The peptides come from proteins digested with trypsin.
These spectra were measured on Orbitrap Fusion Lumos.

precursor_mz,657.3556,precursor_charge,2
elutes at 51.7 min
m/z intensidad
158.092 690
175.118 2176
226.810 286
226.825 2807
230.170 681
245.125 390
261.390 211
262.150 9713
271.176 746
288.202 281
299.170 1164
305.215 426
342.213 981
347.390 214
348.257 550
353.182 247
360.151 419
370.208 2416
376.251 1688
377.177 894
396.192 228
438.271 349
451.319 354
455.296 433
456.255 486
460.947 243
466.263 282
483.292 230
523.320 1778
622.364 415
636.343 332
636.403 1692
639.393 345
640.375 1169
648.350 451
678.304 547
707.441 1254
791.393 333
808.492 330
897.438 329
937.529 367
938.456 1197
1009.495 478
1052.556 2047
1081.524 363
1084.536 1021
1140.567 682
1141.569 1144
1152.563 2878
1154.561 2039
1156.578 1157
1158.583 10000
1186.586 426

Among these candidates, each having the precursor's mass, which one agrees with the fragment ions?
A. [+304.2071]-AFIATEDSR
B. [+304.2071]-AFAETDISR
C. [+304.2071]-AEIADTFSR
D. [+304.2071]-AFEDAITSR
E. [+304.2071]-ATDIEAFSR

(A)

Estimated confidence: very strong
Peak identities: y1 (175.118); y2 (262.150); y3 (377.177); y6 (678.304); y7 (791.393); y8 (938.456); b1 (376.251); b2 (523.320); b3 (636.403); b4 (707.441); b5 (808.492); b6 (937.529); b7 (1052.556); y1-NH3 (158.092); y2-NH3 (245.125); y3-NH3 (360.151); a1 (348.257); parent-H2O++ (648.350); intact tag (305.215)